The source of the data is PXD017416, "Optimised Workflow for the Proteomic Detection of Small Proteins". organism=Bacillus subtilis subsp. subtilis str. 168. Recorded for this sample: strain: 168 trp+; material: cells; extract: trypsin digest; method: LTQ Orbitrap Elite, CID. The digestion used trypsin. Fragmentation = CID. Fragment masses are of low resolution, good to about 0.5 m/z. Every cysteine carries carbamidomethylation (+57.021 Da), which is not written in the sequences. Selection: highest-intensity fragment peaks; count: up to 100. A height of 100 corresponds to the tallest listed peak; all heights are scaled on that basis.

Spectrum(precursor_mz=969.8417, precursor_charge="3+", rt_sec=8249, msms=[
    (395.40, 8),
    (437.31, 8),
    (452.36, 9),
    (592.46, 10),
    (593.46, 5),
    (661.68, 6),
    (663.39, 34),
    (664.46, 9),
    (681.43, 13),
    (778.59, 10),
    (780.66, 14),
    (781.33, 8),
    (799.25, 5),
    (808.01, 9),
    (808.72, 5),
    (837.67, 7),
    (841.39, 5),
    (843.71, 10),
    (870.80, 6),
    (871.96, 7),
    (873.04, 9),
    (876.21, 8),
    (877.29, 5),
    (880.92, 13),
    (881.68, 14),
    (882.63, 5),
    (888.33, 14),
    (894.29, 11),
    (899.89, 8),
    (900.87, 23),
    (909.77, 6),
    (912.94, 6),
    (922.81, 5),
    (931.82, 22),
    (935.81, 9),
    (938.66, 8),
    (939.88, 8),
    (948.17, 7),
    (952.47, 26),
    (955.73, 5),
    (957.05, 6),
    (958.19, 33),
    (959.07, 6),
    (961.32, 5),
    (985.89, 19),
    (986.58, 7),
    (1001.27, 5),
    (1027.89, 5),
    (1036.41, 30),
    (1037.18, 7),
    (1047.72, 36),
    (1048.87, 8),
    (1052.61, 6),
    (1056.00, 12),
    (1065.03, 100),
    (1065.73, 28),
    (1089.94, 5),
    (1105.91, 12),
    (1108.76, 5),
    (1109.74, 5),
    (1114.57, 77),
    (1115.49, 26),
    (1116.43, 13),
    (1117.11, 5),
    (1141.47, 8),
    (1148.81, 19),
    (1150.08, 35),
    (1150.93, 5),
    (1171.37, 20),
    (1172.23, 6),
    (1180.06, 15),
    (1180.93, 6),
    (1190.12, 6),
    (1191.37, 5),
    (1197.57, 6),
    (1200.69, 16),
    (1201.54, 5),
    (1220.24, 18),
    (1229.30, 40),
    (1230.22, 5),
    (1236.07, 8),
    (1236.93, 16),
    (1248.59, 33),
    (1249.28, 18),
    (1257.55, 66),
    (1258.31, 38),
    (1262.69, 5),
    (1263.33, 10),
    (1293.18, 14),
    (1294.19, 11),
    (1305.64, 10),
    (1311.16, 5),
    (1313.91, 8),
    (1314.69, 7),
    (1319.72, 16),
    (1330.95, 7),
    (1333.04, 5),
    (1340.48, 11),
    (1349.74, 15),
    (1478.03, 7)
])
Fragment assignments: y9+ = 1047.72, y14++ = 808.01, y15++ +A = 843.71, y16++ +N = 900.87, y17++ +I = 957.05, y18++ +G = 985.89, y19++ +T = 1036.41, y22++ +AVG = 1150.08, y25++ +GGT = 1257.55, y26++ +I = 1313.91, y26+++ = 876.21, b4+ = 395.40, b5+ +G = 452.36, b8+ +GTA = 681.43, b9+ +V = 780.66, b10+ +G = 837.67, b11+ +T = 938.66, b13+ +GI = 1108.76, b27++ = 1330.95, b7-H2O+ = 592.46, b8-H2O+ = 663.39, b8-H2O+ 13C = 664.46, y9+ 13C = 1048.87
ID: [Delta:H(2)C(2)]-ALAIGGTAVGTGINAHPEFGELVSEEITK
Confidence in the match: strong
Backbone bonds with an ion: 14 of 28
Protein match: Fumarate hydratase class II (fumC, P07343)
Residues: 222-250
Taxon: Bacillus subtilis
Observed mass: 2906.503 Da